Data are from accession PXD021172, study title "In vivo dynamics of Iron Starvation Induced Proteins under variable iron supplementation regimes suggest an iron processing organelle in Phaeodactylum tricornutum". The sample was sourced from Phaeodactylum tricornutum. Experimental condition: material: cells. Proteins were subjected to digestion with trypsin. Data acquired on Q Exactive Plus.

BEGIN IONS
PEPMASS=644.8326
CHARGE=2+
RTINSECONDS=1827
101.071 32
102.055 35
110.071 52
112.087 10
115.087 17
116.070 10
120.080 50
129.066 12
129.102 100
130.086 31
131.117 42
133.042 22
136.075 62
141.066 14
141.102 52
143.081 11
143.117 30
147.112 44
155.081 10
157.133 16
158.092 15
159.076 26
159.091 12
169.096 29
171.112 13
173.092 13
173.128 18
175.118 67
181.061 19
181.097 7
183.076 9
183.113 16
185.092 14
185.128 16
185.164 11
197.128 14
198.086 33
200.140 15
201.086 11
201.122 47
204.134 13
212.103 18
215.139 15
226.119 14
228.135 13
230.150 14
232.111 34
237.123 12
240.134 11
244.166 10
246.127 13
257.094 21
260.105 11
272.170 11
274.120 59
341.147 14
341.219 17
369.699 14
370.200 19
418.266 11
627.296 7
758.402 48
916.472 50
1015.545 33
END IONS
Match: IC[Carbamidomethyl]VGTPNESAIK (0.90)
Theoretical neutral mass: 1287.6493 Da; Measured neutral mass: 1287.651 Da; Residues whose order the peaks leave open: I1-C2, G4-T5, P6-E8, S9-I11
Peak labels: Imm-E (102.055) | y1-H2O (129.102) | y1-NH3 (130.086) | Imm-C(cam) (133.042) | y1 (147.112) | a2 (246.127) | b2 (274.120) | y4 (418.266) | y7 (758.402) | y9 (916.472) | y10 (1015.545)